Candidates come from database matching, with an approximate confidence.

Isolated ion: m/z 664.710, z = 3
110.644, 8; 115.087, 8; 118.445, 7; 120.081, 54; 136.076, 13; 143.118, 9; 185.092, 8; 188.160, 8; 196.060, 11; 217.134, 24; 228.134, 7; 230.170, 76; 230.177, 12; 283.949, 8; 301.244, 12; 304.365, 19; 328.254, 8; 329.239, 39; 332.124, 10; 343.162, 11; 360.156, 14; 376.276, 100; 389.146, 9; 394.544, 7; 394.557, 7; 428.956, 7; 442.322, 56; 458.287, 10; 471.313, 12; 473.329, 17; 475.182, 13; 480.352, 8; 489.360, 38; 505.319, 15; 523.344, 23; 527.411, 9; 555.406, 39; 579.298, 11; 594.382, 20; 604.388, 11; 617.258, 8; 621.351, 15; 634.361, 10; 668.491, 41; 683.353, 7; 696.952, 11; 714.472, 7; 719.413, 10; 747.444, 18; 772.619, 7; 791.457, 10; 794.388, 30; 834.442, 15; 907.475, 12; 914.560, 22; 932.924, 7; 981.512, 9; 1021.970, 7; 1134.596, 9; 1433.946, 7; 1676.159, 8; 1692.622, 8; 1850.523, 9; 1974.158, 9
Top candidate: [+229.1629]-VIILMDPFDDDLK[+229.1629] 99%
Modifications: a TMT 6/10/11-plex tag on the N-terminus and a TMT 6/10/11-plex tag on K13 | Chemical formula: C86[13C]8H152N16[15N]2O26S | Calculated monoisotopic mass: 1991.1055 Da | Taxon: Homo sapiens | Neutral mass: 1991.108 Da
Interpreted peaks: F immonium = 120.08, tag ion = 230.17, a1 = 301.24, b1 = 329.24, internal DPF = 360.16, y1 = 376.28, b2 = 442.32, internal DPFD = 475.18, y2 = 489.36, a3 = 527.41, b3 = 555.41, y3 = 604.39, b4 = 668.49, y4 = 719.41, y5 = 834.44, b6 = 914.56, y6 = 981.51

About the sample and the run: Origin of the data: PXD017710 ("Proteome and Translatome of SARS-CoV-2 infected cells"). The sample was sourced from Homo sapiens. Recorded for this sample: run type: fraction series; material: cells; fraction: 5. Proteolytic enzyme: trypsin. The fragmentation method was HCD, and the measurements were made on Q Exactive HF.